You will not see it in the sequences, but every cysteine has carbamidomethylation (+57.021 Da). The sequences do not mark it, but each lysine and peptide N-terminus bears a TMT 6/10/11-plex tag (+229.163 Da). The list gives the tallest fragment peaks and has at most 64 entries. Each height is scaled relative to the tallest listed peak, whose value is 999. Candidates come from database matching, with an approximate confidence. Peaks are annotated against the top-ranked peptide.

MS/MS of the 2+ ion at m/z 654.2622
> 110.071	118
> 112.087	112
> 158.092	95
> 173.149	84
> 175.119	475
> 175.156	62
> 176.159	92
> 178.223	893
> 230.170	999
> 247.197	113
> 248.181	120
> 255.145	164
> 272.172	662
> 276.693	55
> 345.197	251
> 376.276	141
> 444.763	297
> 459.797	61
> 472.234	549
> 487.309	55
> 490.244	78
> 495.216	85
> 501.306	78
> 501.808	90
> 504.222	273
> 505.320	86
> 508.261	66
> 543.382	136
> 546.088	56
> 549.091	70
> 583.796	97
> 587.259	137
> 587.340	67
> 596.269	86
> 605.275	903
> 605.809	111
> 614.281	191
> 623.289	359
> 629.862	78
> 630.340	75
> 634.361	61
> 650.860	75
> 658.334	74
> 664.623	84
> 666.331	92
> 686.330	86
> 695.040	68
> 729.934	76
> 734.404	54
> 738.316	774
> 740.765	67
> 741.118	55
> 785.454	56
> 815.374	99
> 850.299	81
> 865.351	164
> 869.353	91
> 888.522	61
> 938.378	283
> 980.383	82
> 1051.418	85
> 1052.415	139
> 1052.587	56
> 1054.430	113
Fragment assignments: 175.119 y1 +R | 272.172 y2 +P | 345.197 b1 +D | 508.261 b2 +Y | 623.289 b3 +D | 738.316 b4 +D | 869.353 b5 +M | 158.092 y1-17 | 255.145 y2-17 | 472.234 y4-98 | 587.259 y5-98 | 865.351 y7-98 | 938.378 b6-98 | 605.275 precursor-98^2 | 112.087 imm R-17 | 230.170 cleaved tag
Matches:
1. DYDDMS(+79.97)PR - very high
Modified residues: phosphorylation on S6; Molecular formula: C48[13C]4H80N12[15N]O22PS; Theoretical neutral mass: 1306.5104 Da; Precursor mass error: -0.4 ppm; Intensity explained: 53%; Bonds covered: 7 of 7; Protein's organism: Mus musculus

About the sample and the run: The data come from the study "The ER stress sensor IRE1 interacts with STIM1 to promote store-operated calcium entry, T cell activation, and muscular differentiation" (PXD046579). The sample analysed here came from Mus musculus. Recorded for this sample: strain: mouse embryonic fibroblasts; material: cells; medium: 25 mM glucose medium; extract: Fe-NTA phosphopeptide enrichment; mixed genotypes: IRE1 knockout and IRE1 knockout with IRE1-HA re-expression. Digestion: trypsin. The instrument in this experiment was Orbitrap Fusion Lumos; ions were fragmented by HCD.